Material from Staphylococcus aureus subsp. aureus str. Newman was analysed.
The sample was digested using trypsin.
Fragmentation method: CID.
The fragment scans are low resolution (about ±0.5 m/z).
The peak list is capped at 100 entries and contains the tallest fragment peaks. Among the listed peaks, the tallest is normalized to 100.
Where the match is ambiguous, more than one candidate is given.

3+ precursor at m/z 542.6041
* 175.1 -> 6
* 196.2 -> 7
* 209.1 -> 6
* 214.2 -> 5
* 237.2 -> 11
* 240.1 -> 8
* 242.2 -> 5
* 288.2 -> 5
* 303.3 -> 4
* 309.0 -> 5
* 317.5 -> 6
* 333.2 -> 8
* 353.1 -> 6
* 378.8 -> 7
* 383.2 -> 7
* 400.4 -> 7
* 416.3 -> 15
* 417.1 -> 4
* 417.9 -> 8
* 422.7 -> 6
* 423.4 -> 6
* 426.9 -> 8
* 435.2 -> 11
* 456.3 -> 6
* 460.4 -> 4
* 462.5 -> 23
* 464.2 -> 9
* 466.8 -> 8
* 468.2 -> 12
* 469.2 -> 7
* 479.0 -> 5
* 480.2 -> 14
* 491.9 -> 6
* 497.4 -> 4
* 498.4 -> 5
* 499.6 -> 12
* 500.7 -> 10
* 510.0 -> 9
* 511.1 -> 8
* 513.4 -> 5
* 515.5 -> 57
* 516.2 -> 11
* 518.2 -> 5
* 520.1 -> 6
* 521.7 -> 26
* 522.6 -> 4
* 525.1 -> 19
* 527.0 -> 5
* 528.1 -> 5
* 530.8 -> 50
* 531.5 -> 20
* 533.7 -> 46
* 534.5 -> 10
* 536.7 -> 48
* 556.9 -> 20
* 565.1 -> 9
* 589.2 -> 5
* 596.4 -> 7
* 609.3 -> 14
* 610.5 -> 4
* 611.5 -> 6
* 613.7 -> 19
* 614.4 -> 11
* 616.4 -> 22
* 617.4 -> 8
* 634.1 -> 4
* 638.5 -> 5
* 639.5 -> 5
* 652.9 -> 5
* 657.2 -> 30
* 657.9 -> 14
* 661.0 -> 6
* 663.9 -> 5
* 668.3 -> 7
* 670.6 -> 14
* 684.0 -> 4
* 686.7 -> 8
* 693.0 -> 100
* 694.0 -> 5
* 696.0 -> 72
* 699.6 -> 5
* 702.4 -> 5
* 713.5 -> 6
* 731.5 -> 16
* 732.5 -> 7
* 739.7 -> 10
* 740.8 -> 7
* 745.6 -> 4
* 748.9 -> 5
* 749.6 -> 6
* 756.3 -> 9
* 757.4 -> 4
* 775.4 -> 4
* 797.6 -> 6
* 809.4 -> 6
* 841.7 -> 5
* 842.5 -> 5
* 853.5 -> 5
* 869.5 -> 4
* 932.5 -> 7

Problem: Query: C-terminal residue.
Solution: It is arginine (R).

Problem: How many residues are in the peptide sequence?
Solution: Its length is 14 residues.

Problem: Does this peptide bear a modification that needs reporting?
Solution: Yep: oxidation on M9.

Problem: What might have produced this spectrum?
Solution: QIASNDKLM(+15.99)EFGTR
P(correct): 99%
Other contenders: none

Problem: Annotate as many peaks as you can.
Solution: 175.1 = y1; 214.2 = a2; 242.2 = b2; 333.2 = y3; 435.2 = y7++; 462.5 = y12+++; 480.2 = y4; 499.6 = y8++; 536.7 = parent-H2O+++; 556.9 = y9++; 609.3 = y5; 610.5 = y5 13C; 613.7 = y10++; 657.2 = y11++; 693.0 = y12++; 756.3 = y6; 869.5 = y7

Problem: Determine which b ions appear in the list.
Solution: b2.

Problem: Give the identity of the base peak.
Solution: m/z 693.0: y12++, the last 12 residues (ASNDKLMEFGTR), charge 2+.

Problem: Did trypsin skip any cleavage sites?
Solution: 1, after K7.